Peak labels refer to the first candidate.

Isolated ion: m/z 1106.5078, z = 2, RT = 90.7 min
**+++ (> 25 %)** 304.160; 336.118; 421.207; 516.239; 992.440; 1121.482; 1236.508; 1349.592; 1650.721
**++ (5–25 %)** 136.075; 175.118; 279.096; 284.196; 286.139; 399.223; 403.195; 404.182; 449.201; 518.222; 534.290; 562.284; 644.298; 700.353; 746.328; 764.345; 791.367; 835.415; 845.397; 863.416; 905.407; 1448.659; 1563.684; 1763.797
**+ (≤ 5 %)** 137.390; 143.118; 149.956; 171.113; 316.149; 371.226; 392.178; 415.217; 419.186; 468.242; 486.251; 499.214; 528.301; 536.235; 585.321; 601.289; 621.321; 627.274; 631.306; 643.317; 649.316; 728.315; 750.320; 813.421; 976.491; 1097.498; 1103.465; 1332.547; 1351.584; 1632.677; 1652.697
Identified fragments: 175.12 is y(1) +R | 304.16 is y(2) +E | 419.19 is y(3) +D | 516.24 is y(4) +P | 644.30 is y(5) +Q | 791.37 is y(6) +F | 905.41 is y(7) +N | 992.44 is y(8) +S | 1121.48 is y(9) +E | 1236.51 is y(10) +D | 1349.59 is y(11) +L | 1448.66 is y(12) +V | 1563.68 is y(13) +D | 1650.72 is y(14) +S | 1763.80 is y(15) +L | 279.10 is b(2) +YD | 336.12 is b(3) +G | 449.20 is b(4) +L | 562.28 is b(5) +L | 649.32 is b(6) +S | 764.35 is b(7) +D | 863.42 is b(8) +V | 976.49 is b(9) +L | 499.21 is y(4)-NH3 | 627.27 is y(5)-NH3 | 1103.47 is y(9)-H2O | 631.31 is b(6)-H2O | 746.33 is b(7)-H2O | 845.40 is b(8)-H2O | 421.21 is a(4) | 534.29 is a(5) | 621.32 is a(6) | 835.42 is a(8) | 1097.50 is p-H2O²⁺ | 143.12 is internal GL-CO | 171.11 is internal GL | 284.20 is internal GLL | 286.14 is internal DGL | 316.15 is internal LSD | 371.23 is internal GLLS | 399.22 is internal DGLL | 415.22 is internal LSDV | 136.08 is immonium Y
Interpretation: YDGLLSDVLDESNFQPDER [near certain, 99%]
Mods: none
Theoretical neutral mass: 2210.9968 Da
Mass error: +1.9 ppm
Matched intensity: 90%
From protein: Uncharacterized protein (AXG93_3884s1330, A0A176W9H4)
Position in protein: 110-128
Stretches of unproven order: Y1-D2

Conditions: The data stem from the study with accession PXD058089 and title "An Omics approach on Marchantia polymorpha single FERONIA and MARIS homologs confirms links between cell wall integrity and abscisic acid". In terms of species, the sample is from Marchantia polymorpha. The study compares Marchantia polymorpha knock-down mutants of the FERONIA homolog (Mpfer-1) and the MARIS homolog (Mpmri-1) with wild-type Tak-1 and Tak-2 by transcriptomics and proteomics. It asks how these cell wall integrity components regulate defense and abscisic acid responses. Sample details: run type: fraction series; material: thallus with rhizoids; pooled conditions: Tak-1, Tak-2, Mpfer-1, Mpmri-1; extract: strong cation exchange fractionation; fraction: SCX fraction 7. Protein digestion was performed with trypsin. Mass spectrometer: Q Exactive Plus. Fragmentation method: HCD.